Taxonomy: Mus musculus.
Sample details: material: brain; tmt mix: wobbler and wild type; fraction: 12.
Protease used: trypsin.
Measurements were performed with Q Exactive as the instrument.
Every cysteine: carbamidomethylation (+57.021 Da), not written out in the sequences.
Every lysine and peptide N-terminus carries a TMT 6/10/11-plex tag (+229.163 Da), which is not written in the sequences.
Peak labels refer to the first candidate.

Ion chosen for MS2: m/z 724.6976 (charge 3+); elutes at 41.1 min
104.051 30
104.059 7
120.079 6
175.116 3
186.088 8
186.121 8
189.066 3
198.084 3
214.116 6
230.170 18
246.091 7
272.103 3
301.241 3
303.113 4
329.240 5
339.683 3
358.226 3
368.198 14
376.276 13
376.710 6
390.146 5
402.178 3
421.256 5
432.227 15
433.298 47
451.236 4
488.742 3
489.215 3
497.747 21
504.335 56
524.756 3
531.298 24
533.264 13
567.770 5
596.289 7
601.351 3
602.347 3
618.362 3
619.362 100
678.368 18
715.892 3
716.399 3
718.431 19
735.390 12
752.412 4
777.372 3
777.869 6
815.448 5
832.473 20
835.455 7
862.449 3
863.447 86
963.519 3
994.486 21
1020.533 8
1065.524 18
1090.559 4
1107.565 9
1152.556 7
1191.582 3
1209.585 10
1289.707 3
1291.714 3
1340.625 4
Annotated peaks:
376.276  y1 +K
433.298  y2 +G
504.335  y3 +A
619.362  y4 +D
718.431  y5 +V
832.473  y6 +N
963.519  y7 +M
1020.533  y8 +G
1107.565  y9 +S
329.240  b1 +V
531.298  b3 +SD
678.368  b4 +F
735.390  b5 +G
863.447  b6 +Q
994.486  b7 +M
1065.524  b8 +A
1152.556  b9 +S
1209.585  b10 +G
1340.625  b11 +M
601.351  y4-18
815.448  y6-17
301.241  a1
835.455  a6
186.088  int(GQ)
246.091  int(MN)
303.113  int(GMN)
390.146  int(SGMN)
402.178  int(GMNV)
104.051  imm. M
120.079  imm. F
230.170  whole tag
Putative IDs:
1) VSDFGQMASGMNVDAGK: 99%
Mods: only the fixed ones; Formula: C86[13C]8H152N22[15N]2O30S2; Mass error: -2.2 ppm; From protein: Microtubule-associated protein 2 (Map2, P20357); Protein positions: 1056-1072; Measured neutral mass: 2171.071 Da; Residues whose order the peaks leave open: S2-D3